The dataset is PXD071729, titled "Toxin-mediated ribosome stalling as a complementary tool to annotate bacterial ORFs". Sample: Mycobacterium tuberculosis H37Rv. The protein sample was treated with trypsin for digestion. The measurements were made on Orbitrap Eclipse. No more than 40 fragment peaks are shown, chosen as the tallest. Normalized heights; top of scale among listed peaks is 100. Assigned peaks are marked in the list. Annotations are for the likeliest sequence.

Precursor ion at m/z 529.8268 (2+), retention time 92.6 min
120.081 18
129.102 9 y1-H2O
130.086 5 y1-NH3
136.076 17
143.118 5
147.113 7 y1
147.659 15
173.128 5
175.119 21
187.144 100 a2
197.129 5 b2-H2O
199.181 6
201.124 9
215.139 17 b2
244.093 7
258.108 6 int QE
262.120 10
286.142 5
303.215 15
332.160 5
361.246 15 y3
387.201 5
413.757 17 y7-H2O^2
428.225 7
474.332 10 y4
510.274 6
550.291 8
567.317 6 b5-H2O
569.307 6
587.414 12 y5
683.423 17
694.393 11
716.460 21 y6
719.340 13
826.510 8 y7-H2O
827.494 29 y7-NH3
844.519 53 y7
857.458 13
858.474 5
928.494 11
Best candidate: TLQELLTIK
ID confidence: secure
Elemental formula: C48H87N11O15
Theoretical neutral mass: 1057.6383 Da
Precursor error: +0.7 ppm
Share of listed intensity explained: 57%
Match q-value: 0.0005
Protein's organism: Mycobacterium tuberculosis
Measured neutral mass: 1057.639 Da
Residues the ladder does not order: T1-L2, T7-I8